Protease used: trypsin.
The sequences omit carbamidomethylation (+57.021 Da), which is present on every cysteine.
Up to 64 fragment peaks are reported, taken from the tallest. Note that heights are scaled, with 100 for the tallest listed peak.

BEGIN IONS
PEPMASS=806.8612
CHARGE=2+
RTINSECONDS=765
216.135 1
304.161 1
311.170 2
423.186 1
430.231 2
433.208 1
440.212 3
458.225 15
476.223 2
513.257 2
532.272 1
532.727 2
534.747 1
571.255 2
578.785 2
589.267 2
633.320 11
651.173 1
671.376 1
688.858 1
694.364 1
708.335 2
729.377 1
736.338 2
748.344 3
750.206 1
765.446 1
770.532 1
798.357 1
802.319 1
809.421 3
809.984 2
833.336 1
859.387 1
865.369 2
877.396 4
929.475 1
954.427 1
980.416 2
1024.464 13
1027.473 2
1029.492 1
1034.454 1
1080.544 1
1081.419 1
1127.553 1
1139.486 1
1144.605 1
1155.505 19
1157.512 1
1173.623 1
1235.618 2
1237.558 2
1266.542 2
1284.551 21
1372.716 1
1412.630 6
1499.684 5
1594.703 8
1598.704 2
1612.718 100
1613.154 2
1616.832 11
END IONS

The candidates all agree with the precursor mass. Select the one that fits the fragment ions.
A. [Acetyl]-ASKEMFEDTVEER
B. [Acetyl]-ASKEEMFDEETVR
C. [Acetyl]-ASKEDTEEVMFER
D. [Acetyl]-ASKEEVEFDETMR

A fits best.

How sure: 99%
Fragment ions: 304.161 -> y2, 433.208 -> y3, 532.272 -> y4, 633.320 -> y5, 748.344 -> y6, 877.396 -> y7, 1024.464 -> y8, 1155.505 -> y9, 1284.551 -> y10, 1412.630 -> y11, 1499.684 -> y12, 458.225 -> b4, 589.267 -> b5, 736.338 -> b6, 865.369 -> b7, 980.416 -> b8, 859.387 -> y7-H2O, 1266.542 -> y10-H2O, 311.170 -> b3-H2O, 440.212 -> b4-H2O, 571.255 -> b5-H2O, 430.231 -> a4, 798.357 -> p-NH3^2+, 1612.718 -> p, 476.223 -> int(SKEM)